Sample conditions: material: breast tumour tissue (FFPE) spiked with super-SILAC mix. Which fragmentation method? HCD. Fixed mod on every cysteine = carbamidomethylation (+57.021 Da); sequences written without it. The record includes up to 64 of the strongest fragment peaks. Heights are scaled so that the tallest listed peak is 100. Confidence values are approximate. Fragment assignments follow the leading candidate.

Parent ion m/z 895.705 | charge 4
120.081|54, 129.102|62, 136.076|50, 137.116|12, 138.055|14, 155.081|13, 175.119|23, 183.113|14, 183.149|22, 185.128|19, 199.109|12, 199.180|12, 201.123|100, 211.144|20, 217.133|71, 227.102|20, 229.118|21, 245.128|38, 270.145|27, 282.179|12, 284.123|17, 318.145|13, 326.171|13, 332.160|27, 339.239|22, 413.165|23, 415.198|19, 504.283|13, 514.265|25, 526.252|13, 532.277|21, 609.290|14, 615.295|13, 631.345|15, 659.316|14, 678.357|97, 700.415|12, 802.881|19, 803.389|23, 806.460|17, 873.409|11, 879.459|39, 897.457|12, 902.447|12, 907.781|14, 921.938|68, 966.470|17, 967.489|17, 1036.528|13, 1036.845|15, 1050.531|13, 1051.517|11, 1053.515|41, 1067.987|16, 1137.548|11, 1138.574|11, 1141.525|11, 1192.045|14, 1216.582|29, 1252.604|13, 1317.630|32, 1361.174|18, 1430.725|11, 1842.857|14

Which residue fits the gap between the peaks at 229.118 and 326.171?
Subtraction gives 97.053, which matches the residue mass of proline (P) (97.053).

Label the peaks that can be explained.
y1+ +R (175.12) | y6+ (678.36) | y7+ +K (806.46) | y8+ +C (966.47) | y9+ +S (1053.52) | y10+ +Y (1216.58) | y11+ +T (1317.63) | y11++ (659.32) | y12+ +I (1430.73) | y15++ +GEE (873.41) | y16+ +P (1842.86) | y16++ (921.94) | y18++ +YE (1067.99) | y19++ +F (1141.53) | y20++ +T (1192.05) | y23++ +PLK (1361.17) | y23+++ (907.78) | y27+++ (1036.53) | b2+ +DL (229.12) | b3+ +P (326.17) | y2-NH3+ (245.13) | a2+ (201.12) | PG internal (155.08) | LP-CO internal (183.15) | EP-CO internal (199.11) | LP internal (211.14) | EP internal (227.10) | EPG internal (284.12) | PGY internal (318.15) | PFS internal (332.16) | PLK internal (339.24) | EPGE internal (413.17) | PGEEI internal (526.25) | PFSTV internal (532.28) | PFSTVV internal (631.35) | imm F (120.08) | imm Y (136.08)

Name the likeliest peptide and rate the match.
* DLPFSTVVPLKTFYEPGEEITYSCKPGYVSR	99%

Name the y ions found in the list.
y1, y6, y7, y8, y9, y10, y11, y12, y15, y16, y18, y19, y20, y23 and y27.

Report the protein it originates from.
Beta-2-glycoprotein 1 (APOH, P02749), residues 28 to 58.

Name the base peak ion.
m/z 201.123 is a2+: the first 2 residues (DL), charge 1+, minus CO.

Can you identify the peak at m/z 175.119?
m/z 175.119 is identified as y1+, representing the last residue (R), charge 1+.